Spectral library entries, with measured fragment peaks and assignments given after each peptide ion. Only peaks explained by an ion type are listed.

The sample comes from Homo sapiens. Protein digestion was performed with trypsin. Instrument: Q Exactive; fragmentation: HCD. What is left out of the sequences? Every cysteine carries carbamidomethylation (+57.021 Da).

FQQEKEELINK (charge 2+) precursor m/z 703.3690
101.071 12 imm. Q
120.081 100 imm. F
129.102 62 y(1)-H2O
130.086 15 y(1)-NH3
147.112 24 y(1)
200.138 7 internal IN-CO
228.134 6 internal IN
240.096 6 internal QE-H2O
244.128 30 y(2)-NH3
248.139 6 a(2)
258.106 7 internal QE
259.109 17 b(2)-NH3
261.155 68 y(2)
276.133 45 b(2)
374.239 11 y(3)
404.192 13 b(3)
487.322 7 y(4)
533.232 8 b(4)
556.799 9 y(9)-H2O^2
557.293 14 y(9)-NH3^2
616.366 6 y(5)
620.823 9 y(10)-H2O^2
621.321 12 y(10)-H2O^2 M+1
745.401 10 y(6)
790.370 7 b(6)
873.500 11 y(7)
919.417 15 b(7)
1002.541 15 y(8)
1032.494 18 b(8)
1112.590 6 y(9)-H2O
1113.569 14 y(9)-NH3
1130.608 18 y(9)
Reliability: 99%

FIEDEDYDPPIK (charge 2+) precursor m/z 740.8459
102.055 6 imm. E
120.081 75 imm. F
129.102 15 y(1)-H2O
130.086 4 y(1)-NH3
136.075 11 imm. Y
147.112 9 y(1)
183.149 2 internal PI-CO
195.112 2 internal PP
211.143 3 internal PI
215.138 4 internal IE-CO
227.065 3 internal ED-H2O
233.164 69 a(2)
243.133 2 internal IE
245.076 4 internal ED
260.196 3 y(2)
261.159 15 b(2)
308.195 6 internal PPI
357.248 12 y(3)
360.102 4 internal DED
436.291 5 y(4)-H2O
454.301 100 y(4)
732.388 2 y(6)
976.456 4 y(8)
1091.484 6 y(9)
1220.530 8 y(10)
Reliability: 99%

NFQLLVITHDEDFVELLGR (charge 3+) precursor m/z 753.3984
101.071 43 imm. Q
110.072 26 imm. H
120.081 96 imm. F
175.119 10 y(1)
185.165 15 internal LV-CO
197.128 7 internal IT-H2O
199.180 9 internal LL-CO
213.160 16 internal LV
214.154 10 internal QL-CO
215.139 5 internal IT
227.175 22 internal LL
232.141 16 y(2)
234.123 100 a(2)
239.114 18 internal TH
242.150 15 internal QL
245.093 6 b(2)-NH3
253.092 7 internal HD
262.118 27 b(2)
276.134 14 internal FQ
326.243 15 internal LLV
345.224 13 y(3)
354.141 9 internal THD
355.233 15 internal QLL
372.167 6 b(3)-H2O
373.150 11 b(3)-NH3
390.177 54 b(3)
458.307 22 y(4)
503.263 11 b(4)
587.350 30 y(5)
665.325 44 y(11)^2
686.419 19 y(6)
715.847 33 y(12)^2
772.389 13 y(13)^2
772.892 17 y(13)^2 M+1
821.929 14 y(14)^2
833.485 23 y(7)
878.465 17 y(15)^2
935.009 12 y(16)^2
948.515 15 y(8)
990.529 21 y(17)-NH3^2
1077.560 25 y(9)
1192.581 44 y(10)
1329.637 27 y(11)
1430.688 29 y(12)
Reliability: 99%